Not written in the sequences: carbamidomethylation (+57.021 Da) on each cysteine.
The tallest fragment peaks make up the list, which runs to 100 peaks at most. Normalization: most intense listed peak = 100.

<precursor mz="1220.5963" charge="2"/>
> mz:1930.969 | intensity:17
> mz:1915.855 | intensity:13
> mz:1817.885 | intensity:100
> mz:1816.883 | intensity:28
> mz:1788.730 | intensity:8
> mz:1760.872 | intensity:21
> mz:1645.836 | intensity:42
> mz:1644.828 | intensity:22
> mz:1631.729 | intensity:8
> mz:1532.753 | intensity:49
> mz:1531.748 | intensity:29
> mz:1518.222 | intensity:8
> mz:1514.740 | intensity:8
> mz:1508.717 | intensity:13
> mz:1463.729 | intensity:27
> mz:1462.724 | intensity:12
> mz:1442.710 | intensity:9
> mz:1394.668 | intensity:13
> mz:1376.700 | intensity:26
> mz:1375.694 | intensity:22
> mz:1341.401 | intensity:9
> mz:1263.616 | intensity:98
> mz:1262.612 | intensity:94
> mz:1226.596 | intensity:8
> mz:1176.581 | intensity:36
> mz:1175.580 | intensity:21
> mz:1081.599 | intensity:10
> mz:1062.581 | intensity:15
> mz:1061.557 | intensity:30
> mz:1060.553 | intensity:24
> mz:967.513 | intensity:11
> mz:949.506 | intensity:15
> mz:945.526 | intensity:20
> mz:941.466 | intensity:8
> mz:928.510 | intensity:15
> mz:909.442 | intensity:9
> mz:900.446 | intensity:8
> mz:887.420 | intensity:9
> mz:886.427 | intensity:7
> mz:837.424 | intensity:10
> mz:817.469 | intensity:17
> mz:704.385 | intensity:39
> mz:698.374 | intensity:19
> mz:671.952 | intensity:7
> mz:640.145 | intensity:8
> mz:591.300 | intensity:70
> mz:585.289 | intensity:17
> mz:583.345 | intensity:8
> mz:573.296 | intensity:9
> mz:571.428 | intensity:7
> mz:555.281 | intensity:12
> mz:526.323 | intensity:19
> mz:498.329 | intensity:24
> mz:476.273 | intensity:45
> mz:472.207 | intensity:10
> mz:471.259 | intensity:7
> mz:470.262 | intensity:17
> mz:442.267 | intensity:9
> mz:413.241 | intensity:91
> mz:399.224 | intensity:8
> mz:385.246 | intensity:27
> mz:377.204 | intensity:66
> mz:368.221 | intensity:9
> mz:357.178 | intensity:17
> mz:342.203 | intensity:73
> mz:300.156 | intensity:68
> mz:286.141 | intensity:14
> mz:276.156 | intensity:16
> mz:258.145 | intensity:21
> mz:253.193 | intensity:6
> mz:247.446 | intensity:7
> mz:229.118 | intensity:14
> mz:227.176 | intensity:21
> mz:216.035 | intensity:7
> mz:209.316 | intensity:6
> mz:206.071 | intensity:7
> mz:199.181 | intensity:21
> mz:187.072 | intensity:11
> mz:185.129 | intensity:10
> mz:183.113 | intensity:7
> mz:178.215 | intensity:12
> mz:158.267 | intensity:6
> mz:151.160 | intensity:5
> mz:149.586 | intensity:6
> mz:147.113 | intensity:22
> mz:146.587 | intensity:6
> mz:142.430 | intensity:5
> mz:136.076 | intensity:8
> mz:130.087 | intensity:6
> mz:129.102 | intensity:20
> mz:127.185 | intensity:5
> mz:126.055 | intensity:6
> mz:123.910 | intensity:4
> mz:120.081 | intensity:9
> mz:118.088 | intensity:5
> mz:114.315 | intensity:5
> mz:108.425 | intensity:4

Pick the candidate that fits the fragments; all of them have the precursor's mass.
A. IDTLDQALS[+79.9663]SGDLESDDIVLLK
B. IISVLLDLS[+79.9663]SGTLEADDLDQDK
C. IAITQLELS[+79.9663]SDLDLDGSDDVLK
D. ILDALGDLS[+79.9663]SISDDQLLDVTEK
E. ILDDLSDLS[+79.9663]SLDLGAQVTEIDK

(D)
Matched b and y ions stand at 2 for A, 3 for B, 2 for C, 19 for D and 4 for E.

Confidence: 0.95
Assigned peaks:
147.113,y1
276.156,y2
377.204,y3
476.273,y4
591.300,y5
704.385,y6
817.469,y7
945.526,y8
1060.553,y9
1175.580,y10
1262.612,y11
1375.694,y12
1462.724,y13
227.176,b2
342.203,b3
413.241,b4
526.323,b5
583.345,b6
698.374,b7
129.102,y1-18
130.087,y1-17
258.145,y2-18
1531.748,y14-98
1644.828,y15-98
1816.883,y17-98
967.513,b10-98
199.181,a2
385.246,a4
498.329,a5
185.129,int. AL
187.072,int. DA
229.118,int. LD
286.141,int. LGD
300.156,int. LDA
357.178,int. DQL
399.224,int. LGDL
470.262,int. DQLL
472.207,int. DDQL
471.259,int. DQLL isotope
1061.557,y9 isotope
1263.616,y11 isotope
1376.700,y12 isotope
1532.753,y14-98 isotope
1645.836,y15-98 isotope